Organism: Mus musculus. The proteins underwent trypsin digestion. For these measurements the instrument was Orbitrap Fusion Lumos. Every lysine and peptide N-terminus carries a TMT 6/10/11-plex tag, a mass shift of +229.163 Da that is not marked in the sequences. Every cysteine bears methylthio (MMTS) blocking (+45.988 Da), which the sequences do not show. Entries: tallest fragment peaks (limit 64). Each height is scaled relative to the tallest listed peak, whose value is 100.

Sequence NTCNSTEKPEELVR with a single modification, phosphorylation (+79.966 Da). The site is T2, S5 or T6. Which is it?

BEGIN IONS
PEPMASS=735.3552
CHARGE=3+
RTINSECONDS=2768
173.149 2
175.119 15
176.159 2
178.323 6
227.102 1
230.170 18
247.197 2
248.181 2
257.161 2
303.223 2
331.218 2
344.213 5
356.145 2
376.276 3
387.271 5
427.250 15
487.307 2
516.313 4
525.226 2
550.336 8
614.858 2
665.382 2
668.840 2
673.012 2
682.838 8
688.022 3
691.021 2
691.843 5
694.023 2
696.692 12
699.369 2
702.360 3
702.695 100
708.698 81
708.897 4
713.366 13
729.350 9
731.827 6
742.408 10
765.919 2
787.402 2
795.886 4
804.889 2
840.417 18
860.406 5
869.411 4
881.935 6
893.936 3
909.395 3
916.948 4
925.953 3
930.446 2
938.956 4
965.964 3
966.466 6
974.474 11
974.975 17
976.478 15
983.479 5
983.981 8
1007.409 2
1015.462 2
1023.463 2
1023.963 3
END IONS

The site is T2, and the peptide is written NT[Phospho]CNSTEKPEELVR. The observation of b2 at 525.226, y10 2+ at 708.897 and y12 2+ at 840.417 is consistent with T2 and inconsistent with S5. The ion evidence from y9 2+ at 665.382, y10 2+ at 708.897 and y12 2+ at 840.417 matches a modified T2 and not a modification on T6.

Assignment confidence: very strong
Fragment assignments:
702.70,precursor-H3PO4 3+
230.17,intact tag
840.42,y12 2+
427.25,b2-H3PO4
175.12,y1
742.41,y6
729.35,precursor-H2O 3+
550.34,y7 2+
682.84,b8-H3PO4 2+
731.83,b8 2+
881.94,y13-H3PO4 2+
860.41,b11-H3PO4 2+
387.27,y3
344.21,b1
516.31,y4
916.95,b12-H3PO4 2+
708.90,y10 2+
795.89,b10-H3PO4 2+
909.40,b11 2+
1007.41,b7-H3PO4
665.38,y9 2+
1015.46,b13 2+
356.15,internal PEE
525.23,b2
765.92,y11 2+
257.16,y2-NH3
614.86,y8 2+
487.31,internal EK
227.10,internal PE